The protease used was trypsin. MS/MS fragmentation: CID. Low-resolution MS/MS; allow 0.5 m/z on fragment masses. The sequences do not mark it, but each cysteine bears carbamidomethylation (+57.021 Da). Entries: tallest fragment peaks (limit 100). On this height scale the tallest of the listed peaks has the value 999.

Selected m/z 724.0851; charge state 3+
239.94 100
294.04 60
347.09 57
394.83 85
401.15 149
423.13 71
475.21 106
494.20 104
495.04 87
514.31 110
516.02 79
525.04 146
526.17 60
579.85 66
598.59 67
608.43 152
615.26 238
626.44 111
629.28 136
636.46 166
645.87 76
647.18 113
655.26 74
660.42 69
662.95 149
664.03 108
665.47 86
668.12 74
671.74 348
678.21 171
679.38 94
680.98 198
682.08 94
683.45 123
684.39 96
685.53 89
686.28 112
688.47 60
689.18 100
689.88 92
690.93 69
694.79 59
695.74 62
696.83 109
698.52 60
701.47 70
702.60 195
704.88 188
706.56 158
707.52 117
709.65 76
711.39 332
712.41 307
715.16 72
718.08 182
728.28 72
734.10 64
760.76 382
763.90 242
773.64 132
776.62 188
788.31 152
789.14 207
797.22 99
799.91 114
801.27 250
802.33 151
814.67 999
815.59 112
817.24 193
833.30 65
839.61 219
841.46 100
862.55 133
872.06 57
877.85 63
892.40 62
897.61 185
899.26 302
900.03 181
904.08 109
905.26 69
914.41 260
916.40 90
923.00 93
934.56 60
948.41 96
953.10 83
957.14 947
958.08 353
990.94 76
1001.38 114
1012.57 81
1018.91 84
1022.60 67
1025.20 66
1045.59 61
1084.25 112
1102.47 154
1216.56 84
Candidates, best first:
* EKDGLWAVLAWLSILATRK (99%)
Modified residues: none; Precursor mass error: +1.1 ppm; Explained intensity: 24%; Cleavages seen: 9 of 18
Annotation:
- y4, 475.21
- y10++, 579.85
- y11++, 636.46
- y12++, 686.28
- y6, 701.47
- b6-H2O, 711.39
- y7, 788.31
- y14++, 814.67
- b8 or y16++, 899.26
- b17++, 934.56
- y17++, 957.14
- b9 or b18++, 1012.57